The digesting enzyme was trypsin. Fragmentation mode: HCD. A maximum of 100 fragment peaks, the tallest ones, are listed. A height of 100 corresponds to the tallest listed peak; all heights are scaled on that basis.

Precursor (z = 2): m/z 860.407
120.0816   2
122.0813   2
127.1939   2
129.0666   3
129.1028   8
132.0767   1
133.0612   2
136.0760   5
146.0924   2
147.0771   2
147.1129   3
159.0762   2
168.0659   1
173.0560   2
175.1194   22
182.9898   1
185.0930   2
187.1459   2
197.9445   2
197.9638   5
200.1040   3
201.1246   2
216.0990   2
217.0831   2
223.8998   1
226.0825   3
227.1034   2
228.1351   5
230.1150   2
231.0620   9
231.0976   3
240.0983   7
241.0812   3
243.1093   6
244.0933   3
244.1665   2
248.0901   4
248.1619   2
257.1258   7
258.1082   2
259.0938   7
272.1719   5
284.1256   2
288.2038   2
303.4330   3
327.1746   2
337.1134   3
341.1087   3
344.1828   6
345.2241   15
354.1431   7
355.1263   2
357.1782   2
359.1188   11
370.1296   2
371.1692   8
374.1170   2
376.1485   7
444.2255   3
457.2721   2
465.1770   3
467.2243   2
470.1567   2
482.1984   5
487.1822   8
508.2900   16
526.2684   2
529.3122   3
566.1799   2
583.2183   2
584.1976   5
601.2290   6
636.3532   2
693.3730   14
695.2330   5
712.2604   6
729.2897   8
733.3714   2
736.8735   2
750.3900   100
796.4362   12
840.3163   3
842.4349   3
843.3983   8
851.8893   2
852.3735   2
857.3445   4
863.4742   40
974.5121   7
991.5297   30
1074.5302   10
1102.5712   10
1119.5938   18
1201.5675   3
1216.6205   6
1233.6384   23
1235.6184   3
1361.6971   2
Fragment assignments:
mz,ion
136.08,Y immonium
175.12,y1+
216.10,int. DQ-CO
228.14,int. IGG
231.06,b2+
243.11,int. QN
244.09,int. DQ
257.13,int. QQ
288.20,y2+
341.11,b3-H2O+
345.22,y3+
359.12,b3+
371.17,int. QQN
470.16,b4-NH3+
487.18,b4+
508.29,y4+
583.22,b5-H2O+
584.20,b5-NH3+
601.23,b5+
636.35,y5+
693.37,y6+
712.26,b6-NH3+
729.29,b6+
733.37,y7-NH3+
736.87,y13-NH3++
750.39,y7+
840.32,b7-NH3+
851.89,precursor-NH3++
857.34,b7+
863.47,y8+
974.51,y9-NH3+
991.53,y9+
1102.57,y10-NH3+
1119.59,y10+
1216.62,y11-NH3+
1233.64,y11+
1361.70,y12+
Interpretation: DDQQNQQIGGQYGIR
Certainty: likely, 75%
Alternative assignments: DDQQNQQLGGQYGIR - unlikely, 20%
Observed mass: 1718.799 Da